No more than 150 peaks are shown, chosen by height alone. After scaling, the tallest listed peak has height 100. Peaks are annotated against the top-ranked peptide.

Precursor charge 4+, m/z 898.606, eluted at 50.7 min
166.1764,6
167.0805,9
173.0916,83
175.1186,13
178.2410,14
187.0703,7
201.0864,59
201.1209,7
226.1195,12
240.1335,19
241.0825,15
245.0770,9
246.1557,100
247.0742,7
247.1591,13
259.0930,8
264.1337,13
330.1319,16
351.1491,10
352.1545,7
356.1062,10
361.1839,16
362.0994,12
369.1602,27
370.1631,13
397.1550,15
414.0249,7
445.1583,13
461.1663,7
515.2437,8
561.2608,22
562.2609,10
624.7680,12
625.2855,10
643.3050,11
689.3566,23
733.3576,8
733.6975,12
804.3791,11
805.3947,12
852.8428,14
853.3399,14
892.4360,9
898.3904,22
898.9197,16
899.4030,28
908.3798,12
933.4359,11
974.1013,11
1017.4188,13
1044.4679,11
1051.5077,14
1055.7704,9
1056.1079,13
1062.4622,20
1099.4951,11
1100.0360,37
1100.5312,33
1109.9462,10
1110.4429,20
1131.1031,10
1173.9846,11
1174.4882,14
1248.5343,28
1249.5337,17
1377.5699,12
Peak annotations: 175.1186 [y1]; 246.1557 [y2]; 361.1839 [y3]; 561.2608 [y5]; 689.3566 [y6]; 804.3791 [y7]; 933.4359 [y8]; 1062.4622 [y9]; 1248.5343 [y11]; 624.7680 [y11^2]; 1377.5699 [y12]; 1131.1031 [y29^3]; 201.0864 [b2]; 330.1319 [b3]; 445.1583 [b4]; 1044.4679 [y9-18]; 852.8428 [y15-98^2]; 1109.9462 [y20-98^2]; 1173.9846 [y21-98^2]; 173.0916 [a2]; 187.0703 [int GE]; 241.0825 [int EE-18]; 245.0770 [int ED]; 247.0742 [int DM]; 259.0930 [int EE]; 362.0994 [int DMD]; 461.1663 [int MDDV]; 247.1591 [y2+i]; 562.2609 [y5+i]; 853.3399 [y15-98^2+i]; 1110.4429 [y20-98^2+i]; 1174.4882 [y21-98^2+i]; 1249.5337 [y11+i]
Candidate: AEEDMDDVLEKGEAEQS[+79.9663]EEEGEEEDKAEDAR, confident
PTMs: phosphorylation on S17
Intensity explained: 58%
Protein match: Microtubule-associated protein 1B (Map1b, P14873)
Position in protein: 997-1027
Protein's organism: Mus musculus

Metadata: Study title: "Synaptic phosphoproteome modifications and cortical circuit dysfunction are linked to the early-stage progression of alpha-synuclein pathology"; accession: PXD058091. The biological source of the sample is Mus musculus. Sample conditions: strain: C57; material: sensorimotor cortex homogenate; treatment: alpha-synuclein preformed fibrils; time: 3 months post-injection; extract: phosphopeptide enrichment (PolyMAC). Proteolysis: trypsin. MS instrument: Orbitrap Fusion Lumos | fragmentation: HCD.